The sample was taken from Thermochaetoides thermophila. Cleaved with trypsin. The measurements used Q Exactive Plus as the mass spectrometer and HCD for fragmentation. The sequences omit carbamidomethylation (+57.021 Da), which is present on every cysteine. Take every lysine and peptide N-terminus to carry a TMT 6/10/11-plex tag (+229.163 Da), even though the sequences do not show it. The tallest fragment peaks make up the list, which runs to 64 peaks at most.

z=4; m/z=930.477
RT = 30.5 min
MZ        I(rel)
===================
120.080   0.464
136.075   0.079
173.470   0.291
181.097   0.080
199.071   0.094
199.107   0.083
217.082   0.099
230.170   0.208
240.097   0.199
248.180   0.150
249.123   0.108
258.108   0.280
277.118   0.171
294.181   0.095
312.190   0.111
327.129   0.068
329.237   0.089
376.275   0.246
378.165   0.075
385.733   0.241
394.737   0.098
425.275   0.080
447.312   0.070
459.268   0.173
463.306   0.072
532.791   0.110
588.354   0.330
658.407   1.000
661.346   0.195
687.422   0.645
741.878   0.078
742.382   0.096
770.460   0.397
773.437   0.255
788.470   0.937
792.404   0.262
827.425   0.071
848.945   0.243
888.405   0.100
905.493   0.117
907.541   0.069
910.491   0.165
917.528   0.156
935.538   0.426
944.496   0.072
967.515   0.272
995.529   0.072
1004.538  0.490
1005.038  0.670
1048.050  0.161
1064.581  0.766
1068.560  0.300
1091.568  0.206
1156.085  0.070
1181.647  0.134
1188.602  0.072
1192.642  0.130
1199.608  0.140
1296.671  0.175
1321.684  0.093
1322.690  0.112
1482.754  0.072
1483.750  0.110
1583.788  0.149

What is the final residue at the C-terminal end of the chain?
Lysine, i.e. K.

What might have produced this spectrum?
VTGTVTFEQESESSPTIITWDITGHDPNAK 99%

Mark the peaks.
imm(F)	120.080
internal PT-H2O	181.097
internal ES-H2O	199.071
internal PT	199.107
internal ES	217.082
whole tag	230.170
internal EQ-H2O	240.097
internal TF	249.123
internal EQ	258.108
internal FE	277.118
internal PTI-H2O	294.181
internal PTI	312.190
internal DPN	327.129
b1	329.237
y1	376.275
internal TFE	378.165
internal PTII	425.275
y2	447.312
b4	588.354
y4	658.407
b5	687.422
y11++	741.878
y11++ M+1	742.382
b6-H2O	770.460
y5	773.437
b6	788.470
y12++	792.404
y13++	848.945
y14++	905.493
a7	907.541
y6	910.491
b7-H2O	917.528
b7	935.538
y7	967.515
y16-H2O++	995.529
y16++	1004.538
y16++ M+1	1005.038
y17++	1048.050
b8	1064.581
y8	1068.560
y18++	1091.568
y19++	1156.085
y9	1181.647
b9	1192.642
y20++	1199.608
y10	1296.671
b10	1321.684
b10 M+1	1322.690
y11	1482.754
y11 M+1	1483.750
y12	1583.788

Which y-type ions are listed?
y1, y2, y4, y5, y6, y7, y8, y9, y10, y11, y12, y13, y14, y16, y17, y18, y19 and y20.

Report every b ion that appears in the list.
b1, b4, b5, b6, b7, b8, b9 and b10.

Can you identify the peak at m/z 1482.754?
The ion y11 accounts for m/z 1482.754: the last 11 residues (WDITGHDPNAK), charge 1+.